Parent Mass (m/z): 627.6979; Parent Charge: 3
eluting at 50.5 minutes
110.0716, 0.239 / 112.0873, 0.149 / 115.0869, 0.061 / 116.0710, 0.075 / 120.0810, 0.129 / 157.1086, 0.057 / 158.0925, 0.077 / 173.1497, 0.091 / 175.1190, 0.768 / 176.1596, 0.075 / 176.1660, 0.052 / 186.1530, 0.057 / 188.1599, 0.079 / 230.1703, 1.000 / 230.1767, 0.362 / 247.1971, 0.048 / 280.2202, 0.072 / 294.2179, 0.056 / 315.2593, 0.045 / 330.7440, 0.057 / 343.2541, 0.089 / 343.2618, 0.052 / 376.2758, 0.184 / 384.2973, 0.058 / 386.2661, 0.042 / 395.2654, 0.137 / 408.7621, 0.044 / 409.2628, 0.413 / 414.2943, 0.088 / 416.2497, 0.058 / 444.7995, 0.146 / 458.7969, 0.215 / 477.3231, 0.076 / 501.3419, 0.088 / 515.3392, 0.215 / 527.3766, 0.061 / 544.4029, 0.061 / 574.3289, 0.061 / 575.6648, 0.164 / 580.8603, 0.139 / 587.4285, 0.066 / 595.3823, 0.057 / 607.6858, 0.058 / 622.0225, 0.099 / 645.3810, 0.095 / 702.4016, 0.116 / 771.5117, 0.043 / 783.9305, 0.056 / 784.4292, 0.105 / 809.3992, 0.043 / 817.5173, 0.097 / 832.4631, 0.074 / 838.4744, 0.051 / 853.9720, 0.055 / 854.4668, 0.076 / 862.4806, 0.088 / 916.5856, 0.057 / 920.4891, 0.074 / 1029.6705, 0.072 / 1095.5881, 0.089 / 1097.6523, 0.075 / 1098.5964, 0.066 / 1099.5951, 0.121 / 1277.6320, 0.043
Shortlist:
#1 [TMT6plex]-K[TMT6plex]TEVLMENFRR | very strong, 99%
Calculated monoisotopic mass: 1880.0708 Da; Precursor error: +0.6 ppm; Intensity explained: 50%; Protein: RuvB-like 1 (RUVBL1, Q9Y265); Position in protein: 108-118; Precursor neutral mass: 1880.072 Da
Ions assigned: y1 (175.1190), b1 (587.4285), b1++ (294.2179), b3 (817.5173), b3++ (409.2628), b4 (916.5856), b4++ (458.7969), b5 (1029.6705), b5++ (515.3392), b6++ (580.8603), b7++ (645.3810), b8++ (702.4016), y1-H2O (157.1086), y1-NH3 (158.0925), y10-NH3 (1277.6320), precursor-NH3+++ (622.0225), imm R-NH3 (112.0873), imm F (120.0810), intact tag (230.1703)

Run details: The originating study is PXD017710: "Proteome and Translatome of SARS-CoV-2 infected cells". This one is from Homo sapiens. Sample details: run type: fraction series; material: cells; fraction: 7. Proteolysis was carried out with trypsin. The measurements used Q Exactive HF as the mass spectrometer and HCD for fragmentation.